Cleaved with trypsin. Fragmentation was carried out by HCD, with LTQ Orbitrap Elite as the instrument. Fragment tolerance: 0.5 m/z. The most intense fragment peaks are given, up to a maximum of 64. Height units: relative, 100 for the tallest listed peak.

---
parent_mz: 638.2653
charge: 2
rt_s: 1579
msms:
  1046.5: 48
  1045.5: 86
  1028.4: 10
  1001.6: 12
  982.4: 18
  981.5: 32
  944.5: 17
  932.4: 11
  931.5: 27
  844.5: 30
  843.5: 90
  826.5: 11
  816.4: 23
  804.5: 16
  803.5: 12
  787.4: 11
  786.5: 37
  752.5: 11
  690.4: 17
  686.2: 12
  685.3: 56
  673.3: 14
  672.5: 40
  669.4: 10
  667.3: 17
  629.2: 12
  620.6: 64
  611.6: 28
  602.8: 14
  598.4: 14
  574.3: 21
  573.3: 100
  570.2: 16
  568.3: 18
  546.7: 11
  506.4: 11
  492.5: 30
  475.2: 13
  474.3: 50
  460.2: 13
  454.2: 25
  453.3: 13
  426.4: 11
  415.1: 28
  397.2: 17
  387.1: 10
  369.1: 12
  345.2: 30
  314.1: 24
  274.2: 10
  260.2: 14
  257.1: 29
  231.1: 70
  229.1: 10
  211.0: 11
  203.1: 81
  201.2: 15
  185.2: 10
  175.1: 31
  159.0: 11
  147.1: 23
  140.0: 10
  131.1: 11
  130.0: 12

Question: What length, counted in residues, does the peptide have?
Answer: Length: 10 residues.

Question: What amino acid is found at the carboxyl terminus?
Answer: K = lysine.

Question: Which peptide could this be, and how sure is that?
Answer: TENDMDM[+15.9949]YLK
ID confidence: confident
Runners-up: none found

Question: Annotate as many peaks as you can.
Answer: 147.1 y1; 203.1 a2; 231.1 b2; 260.2 y2; 345.2 b3; 460.2 b4; 570.2 y4; 629.2 precursor-H2O^2; 667.3 y5-H2O; 685.3 y5; 686.2 y5 isotope; 816.4 y6; 931.5 y7; 932.4 y7 isotope; 1028.4 y8-NH3; 1045.5 y8; 1046.5 y8 isotope

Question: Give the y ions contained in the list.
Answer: y1, y2, y4, y5, y6, y7 and y8.

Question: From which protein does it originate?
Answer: Uncharacterized protein (Ccel_0254, B8I561, Ruminiclostridium cellulolyticum), residues 311 to 320.

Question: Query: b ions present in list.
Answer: b2, b3 and b4.

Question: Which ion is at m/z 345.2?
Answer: The peak at m/z 345.2 is the ion b3, which here means the first 3 residues (TEN), charge 1+.